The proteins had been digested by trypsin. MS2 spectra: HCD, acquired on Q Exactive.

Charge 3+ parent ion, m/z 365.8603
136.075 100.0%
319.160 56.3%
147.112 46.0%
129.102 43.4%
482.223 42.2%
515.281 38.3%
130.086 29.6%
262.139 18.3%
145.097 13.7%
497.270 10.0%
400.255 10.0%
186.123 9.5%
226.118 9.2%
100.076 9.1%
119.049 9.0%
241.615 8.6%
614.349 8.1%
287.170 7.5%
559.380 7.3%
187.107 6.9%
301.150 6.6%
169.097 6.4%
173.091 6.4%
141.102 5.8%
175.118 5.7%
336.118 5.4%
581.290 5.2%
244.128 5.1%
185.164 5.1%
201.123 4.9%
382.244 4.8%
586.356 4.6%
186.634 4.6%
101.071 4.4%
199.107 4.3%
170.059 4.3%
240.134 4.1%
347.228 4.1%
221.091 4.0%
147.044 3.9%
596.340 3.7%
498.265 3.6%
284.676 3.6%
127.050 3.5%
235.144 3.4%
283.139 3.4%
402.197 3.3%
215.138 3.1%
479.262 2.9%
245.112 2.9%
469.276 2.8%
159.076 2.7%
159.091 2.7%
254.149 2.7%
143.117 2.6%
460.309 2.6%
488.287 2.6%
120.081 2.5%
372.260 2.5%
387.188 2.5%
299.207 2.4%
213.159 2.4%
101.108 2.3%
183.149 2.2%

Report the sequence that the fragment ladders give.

Precursor record: m/z 365.8603 | charge 3+ | neutral mass 1094.559 Da.

y series (read from the C-terminus; start 19.018, water plus a proton):
y1 147.112: +128.094 = K
y2 262.139: +115.027 = D
y3 319.160: +57.021 = G
y4 482.223: +163.063 = Y
y5 581.290: +99.067 = V
MH+ exceeds the last y ion by 514.28, corresponding to a gap, left open

b series from the N-terminal end, starting value H+ (1.007):
b2 186.123: +185.116 = a gap that could be G + K
b3 287.170: +101.047 = T
b4 400.255: +113.085 = L/I
b5 515.281: +115.026 = D
b6 614.349: +99.068 = V

Result: [185.116 Da]TLDVYGDK, incomplete where a mass is shown. L = Leu or Ile.

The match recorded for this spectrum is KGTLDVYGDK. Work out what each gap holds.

185.116: KG, 185.116 by calculation
Peptide mass: 1094.561 Da (calculated).

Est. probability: 99%
Peak identities: [(101.108, "a1"), (129.102, "y1-H2O"), (130.086, "y1-NH3"), (136.075, "imm Y"), (147.112, "y1"), (159.076, "internal GT"), (169.097, "b2-NH3"), (186.123, "b2"), (215.138, "internal TL"), (221.091, "internal YG"), (241.615, "y4++"), (244.128, "y2-H2O"), (245.112, "y2-NH3"), (262.139, "y2"), (287.170, "b3"), (301.150, "y3-H2O"), (319.160, "y3"), (336.118, "internal YGD"), (372.260, "a4"), (382.244, "b4-H2O"), (387.188, "internal GTLD"), (400.255, "b4"), (482.223, "y4"), (497.270, "b5-H2O"), (515.281, "b5"), (581.290, "y5"), (586.356, "a6"), (596.340, "b6-H2O"), (614.349, "b6")]